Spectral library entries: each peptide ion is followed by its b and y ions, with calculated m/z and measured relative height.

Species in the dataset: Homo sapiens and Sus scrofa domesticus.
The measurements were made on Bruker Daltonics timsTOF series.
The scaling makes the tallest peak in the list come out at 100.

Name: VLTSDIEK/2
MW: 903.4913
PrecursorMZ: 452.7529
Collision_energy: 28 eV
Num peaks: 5
389.239 25 y3
504.266 33 y4
591.298 33 y5
692.346 100 y6
805.430 47 y7

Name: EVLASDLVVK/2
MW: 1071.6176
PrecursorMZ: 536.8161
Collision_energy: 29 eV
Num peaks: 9
345.250 30 y3
458.334 38 y4
500.271 20 b5
573.361 26 y5
615.298 22 b6
660.393 71 y6
731.430 100 y7
844.514 46 y8
943.582 15 y9

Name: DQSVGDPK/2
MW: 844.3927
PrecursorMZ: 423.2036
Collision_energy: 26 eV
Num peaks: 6
244.093 52 b2
244.166 100 y2
331.125 41 b3
416.214 48 y4
515.282 25 y5
602.314 70 y6

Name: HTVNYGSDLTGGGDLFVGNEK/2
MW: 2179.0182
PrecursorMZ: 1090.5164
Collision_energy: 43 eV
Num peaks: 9
447.220 73 y4
546.288 75 y5
615.289 59 b5
672.310 100 b6
693.357 50 y6
874.369 14 b8
1035.510 83 y10
1088.501 42 b10
1092.532 37 y11

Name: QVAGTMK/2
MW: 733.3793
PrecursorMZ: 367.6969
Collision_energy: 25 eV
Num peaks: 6
278.153 52 y2
299.171 9 b3
379.201 60 y3
436.222 52 y4
507.260 100 y5
606.328 61 y6

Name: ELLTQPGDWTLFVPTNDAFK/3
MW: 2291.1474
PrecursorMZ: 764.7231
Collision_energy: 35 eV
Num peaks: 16
365.218 23 y3
396.698 26 y7++
446.232 48 y8++
457.266 25 b4
585.324 28 b5
594.288 21 y5
695.336 22 y6
792.389 100 y7
854.422 18 y15++
854.425 32 b8
891.457 34 y8
1038.526 19 y9
1040.505 26 b9
1141.552 19 b10
1151.609 19 y10
1254.636 4 b11

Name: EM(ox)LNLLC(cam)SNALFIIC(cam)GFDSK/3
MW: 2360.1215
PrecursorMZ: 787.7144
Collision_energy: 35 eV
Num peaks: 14
504.212 8 b4
553.262 91 y5
617.296 36 b5
713.292 34 y6
730.380 52 b6
826.376 100 y7
890.411 44 b7
939.460 20 y8
977.443 47 b8
1086.529 43 y9
1162.523 16 b10
1199.613 33 y10
1270.650 34 y11
1275.607 15 b11

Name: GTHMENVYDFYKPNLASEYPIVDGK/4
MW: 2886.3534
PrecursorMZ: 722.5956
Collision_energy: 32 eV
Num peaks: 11
314.687 64 y6++
418.230 100 y4
628.366 36 y6
670.261 95 b6
769.330 26 b7
791.430 26 y7
978.491 81 y17++
1047.420 80 b9
1048.973 38 b18++
1060.023 65 y18++
1078.542 42 y10